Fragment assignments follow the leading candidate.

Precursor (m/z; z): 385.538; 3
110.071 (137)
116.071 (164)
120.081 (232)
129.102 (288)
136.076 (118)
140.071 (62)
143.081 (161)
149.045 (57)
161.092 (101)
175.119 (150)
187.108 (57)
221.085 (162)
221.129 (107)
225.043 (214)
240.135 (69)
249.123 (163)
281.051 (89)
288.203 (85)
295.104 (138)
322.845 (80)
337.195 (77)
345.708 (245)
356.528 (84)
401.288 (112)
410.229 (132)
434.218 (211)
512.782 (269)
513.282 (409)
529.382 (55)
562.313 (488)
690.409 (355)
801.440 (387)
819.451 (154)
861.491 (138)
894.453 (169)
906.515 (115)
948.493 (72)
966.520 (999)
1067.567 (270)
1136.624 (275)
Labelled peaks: y1 175.119 | y3 434.218 | y4 562.313 | y5 690.409 | y5^2 345.708 | y6 819.451 | y6^2 410.229 | y7 966.520 | y7^3 322.845 | y8 1067.567 | y8^3 356.528 | y5-NH3^2 337.195 | y6-H2O 801.440 | a2 161.092 | internal TF-CO 221.129 | internal TF 249.123 | imm. F 120.081
Rank 1: STFEKKMQR (99%)
Modifications: none
Formula: C49H83N15O15S
Theoretical neutral mass: 1153.5914 Da
Share of listed intensity explained: 55%
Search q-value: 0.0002
From protein: Vacuolar protein sorting-associated protein 37A (VPS37A, Q8NEZ2)
Protein's organism: Homo sapiens
Order not shown by the fragments: M7-Q8

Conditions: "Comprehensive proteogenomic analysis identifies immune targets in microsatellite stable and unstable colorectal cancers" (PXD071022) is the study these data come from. Sample organism: Homo sapiens. The sample: material: primary tumor tissue (colon); clinical group: colorectal adenocarcinoma; extract: HLA class I peptides (W6/32 immunoprecipitation). Data were acquired on peptides that had not been treated with a protease. Acquired on Orbitrap Ascend.